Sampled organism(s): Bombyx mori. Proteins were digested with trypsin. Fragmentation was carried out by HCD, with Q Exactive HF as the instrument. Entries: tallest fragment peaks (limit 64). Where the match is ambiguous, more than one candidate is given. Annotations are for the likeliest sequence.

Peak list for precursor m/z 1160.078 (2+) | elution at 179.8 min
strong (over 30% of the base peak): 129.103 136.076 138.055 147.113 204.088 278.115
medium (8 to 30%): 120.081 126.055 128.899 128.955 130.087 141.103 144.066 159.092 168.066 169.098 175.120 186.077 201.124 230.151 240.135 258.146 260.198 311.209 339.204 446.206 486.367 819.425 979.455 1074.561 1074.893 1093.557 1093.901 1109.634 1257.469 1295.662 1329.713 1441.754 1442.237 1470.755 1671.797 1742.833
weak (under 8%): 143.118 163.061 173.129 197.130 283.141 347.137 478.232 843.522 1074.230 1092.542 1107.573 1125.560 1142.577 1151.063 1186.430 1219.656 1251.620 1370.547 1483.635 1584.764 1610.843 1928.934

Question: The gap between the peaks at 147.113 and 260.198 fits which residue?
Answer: Taking the difference yields 113.085, in agreement with leucine or isoleucine (L/I), residue mass 113.084.

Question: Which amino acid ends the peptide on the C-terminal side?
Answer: Lysine, symbol K.

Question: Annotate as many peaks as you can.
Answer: 147.113 = y1 +K; 260.198 = y2 +I; 486.367 = y4 +LI; 843.522 = y7 +IED; 1109.634 = y9 +HE; 1584.764 = y13; 1671.797 = y14 +S; 1742.833 = y15 +A; 1928.934 = y17 +SV; 278.115 = b3 +GGY; 478.232 = b5 +LS; 129.103 = y1-H2O; 130.087 = y1-NH3; 1151.063 = p-H2O 2+; 240.135 = internal-SVA-H2O; 258.146 = internal-SVA; 136.076 = immonium Y

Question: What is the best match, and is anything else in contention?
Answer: GGYLSVASDDNMHEIEDLIIK (near certain)

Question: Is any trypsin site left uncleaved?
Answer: Zero.

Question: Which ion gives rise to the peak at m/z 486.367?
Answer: The peak at m/z 486.367 comes from y4, that is, the last 4 residues (LIIK), charge 1+.

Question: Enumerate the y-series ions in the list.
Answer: y1, y2, y4, y7, y9, y13, y14, y15 and y17.